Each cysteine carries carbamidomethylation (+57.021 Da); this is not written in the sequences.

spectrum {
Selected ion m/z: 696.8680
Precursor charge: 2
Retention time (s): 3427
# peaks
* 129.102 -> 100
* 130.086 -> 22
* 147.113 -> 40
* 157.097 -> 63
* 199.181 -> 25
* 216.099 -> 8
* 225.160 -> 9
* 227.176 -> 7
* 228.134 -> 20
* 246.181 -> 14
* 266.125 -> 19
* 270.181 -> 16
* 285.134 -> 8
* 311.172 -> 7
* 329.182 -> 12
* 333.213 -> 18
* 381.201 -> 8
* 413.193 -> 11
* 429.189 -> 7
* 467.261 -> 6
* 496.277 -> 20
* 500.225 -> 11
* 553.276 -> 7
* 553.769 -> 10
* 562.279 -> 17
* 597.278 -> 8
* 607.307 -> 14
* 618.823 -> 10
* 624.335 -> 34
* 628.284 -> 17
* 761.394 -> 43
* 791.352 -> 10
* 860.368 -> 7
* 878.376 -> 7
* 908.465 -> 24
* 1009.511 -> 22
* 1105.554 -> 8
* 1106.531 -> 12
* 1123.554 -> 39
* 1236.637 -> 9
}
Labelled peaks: {"a1": 129.102, "y1-NH3": 130.086, "y1": 147.113, "b1": 157.097, "internal-NT": 216.099, "internal-IN": 228.134, "y2": 246.181, "internal-HQ": 266.125, "b2": 270.181, "internal-FH": 285.134, "internal-INT-H2O": 311.172, "internal-INT": 329.182, "y3": 333.213, "y6^2+": 381.201, "internal-FHQ": 413.193, "internal-HQY": 429.189, "b4-H2O": 467.261, "y4": 496.277, "internal-NTFH": 500.225, "y9-H2O^2+": 553.276, "y9-NH3^2+": 553.769, "y9^2+": 562.279, "y5-NH3": 607.307, "y10^2+": 618.823, "y5": 624.335, "y6": 761.394, "y7": 908.465, "y8": 1009.511, "y9-NH3": 1106.531, "y9": 1123.554, "y10": 1236.637}
Best hit: [Carbamyl]-IINTFHQYSVK (99%)
Modifications: carbamylation on the N-terminus
Error: +1.2 ppm
Intensity explained: 87%
Bond coverage: 10 of 10
Protein match: Protein S100-A9 (S100A9, P06702)
Residues: 15-25
Neutral mass: 1391.721 Da

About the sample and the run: The analysed material came from Homo sapiens. The data were collected using HCD fragmentation.